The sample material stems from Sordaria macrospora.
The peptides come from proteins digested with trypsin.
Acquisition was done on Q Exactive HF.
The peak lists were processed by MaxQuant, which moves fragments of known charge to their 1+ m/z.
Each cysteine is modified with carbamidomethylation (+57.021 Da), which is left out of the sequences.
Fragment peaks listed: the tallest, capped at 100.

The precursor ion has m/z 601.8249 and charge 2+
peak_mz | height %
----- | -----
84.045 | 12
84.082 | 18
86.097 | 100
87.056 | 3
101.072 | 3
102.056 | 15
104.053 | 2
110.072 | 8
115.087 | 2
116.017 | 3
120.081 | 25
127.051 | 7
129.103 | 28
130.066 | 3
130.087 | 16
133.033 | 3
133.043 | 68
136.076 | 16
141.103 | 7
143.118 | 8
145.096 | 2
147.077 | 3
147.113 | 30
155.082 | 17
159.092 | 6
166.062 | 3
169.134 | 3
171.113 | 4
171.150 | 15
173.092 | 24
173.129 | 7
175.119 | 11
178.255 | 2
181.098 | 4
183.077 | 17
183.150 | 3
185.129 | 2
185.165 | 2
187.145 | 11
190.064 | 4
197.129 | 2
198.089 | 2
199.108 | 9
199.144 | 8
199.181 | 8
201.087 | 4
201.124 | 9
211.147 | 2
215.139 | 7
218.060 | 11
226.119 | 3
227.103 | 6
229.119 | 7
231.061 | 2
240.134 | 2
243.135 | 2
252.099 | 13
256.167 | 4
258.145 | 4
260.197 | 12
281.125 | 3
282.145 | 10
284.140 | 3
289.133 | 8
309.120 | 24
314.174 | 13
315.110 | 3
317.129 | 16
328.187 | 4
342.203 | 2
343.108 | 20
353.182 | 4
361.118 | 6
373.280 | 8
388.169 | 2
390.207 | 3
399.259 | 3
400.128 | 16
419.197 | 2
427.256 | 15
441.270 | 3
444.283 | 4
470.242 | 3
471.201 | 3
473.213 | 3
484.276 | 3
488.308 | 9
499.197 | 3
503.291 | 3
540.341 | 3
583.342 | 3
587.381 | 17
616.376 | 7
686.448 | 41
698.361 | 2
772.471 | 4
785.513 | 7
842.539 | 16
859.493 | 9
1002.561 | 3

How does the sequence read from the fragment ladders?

The precursor sits at m/z 601.8249 with charge 2+, so the neutral mass is 1201.635 Da.

Reading the y ions from the C-terminus, with water plus a proton (19.018) as the start:
y1 147.113: +128.095 = K
y2 260.197: +113.084 = L/I
y3 373.280: +113.083 = L/I
y4 488.308: +115.028 = D
y5 587.381: +99.073 = V
y6 686.448: +99.067 = V
y7 785.513: +99.065 = V
y8 842.539: +57.026 = G
y9 1002.561: +160.022 = C(+57.02)
End of the y ladder to MH+: 200.08 = a gap that could be A + E

b ladder, read from the N-terminal end, beginning with a proton (1.007):
b2 201.087: +200.080 = a gap that could be A + E
b3 361.118: +160.031 = C(+57.02)

So far the sequence reads {200.080}CGVVVDLLK, with masses in place of the unread parts. L stands for leucine or isoleucine, which have the same mass.

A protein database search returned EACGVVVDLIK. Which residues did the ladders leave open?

- EA: calculated 200.080, observed 200.080
Peptide mass: 1201.638 Da (calculated).

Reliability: high, 99%
Identified fragments: 147.113 y1+, 260.197 y2+, 373.280 y3+, 488.308 y4+, 587.381 y5+, 686.448 y6+, 785.513 y7+, 842.539 y8+, 1002.561 y9+, 201.087 b2+, 361.118 b3+, 129.103 y1-H2O+, 130.087 y1-NH3+, 183.077 b2-H2O+, 343.108 b3-H2O+, 400.128 b4-H2O+, 499.197 b5-H2O+, 102.056 a1+, 173.092 a2+, 256.167 int. GVV, 314.174 int. VVD, 317.129 int. CGV, 328.187 int. VDL, 342.203 int. DLI, 388.169 int. ACGV, 427.256 int. VVDL, 441.270 int. VDLI, 84.045 E-H2O immonium, 84.082 K-NH3 immonium, 86.097 L/I immonium, 133.043 C(cam) immonium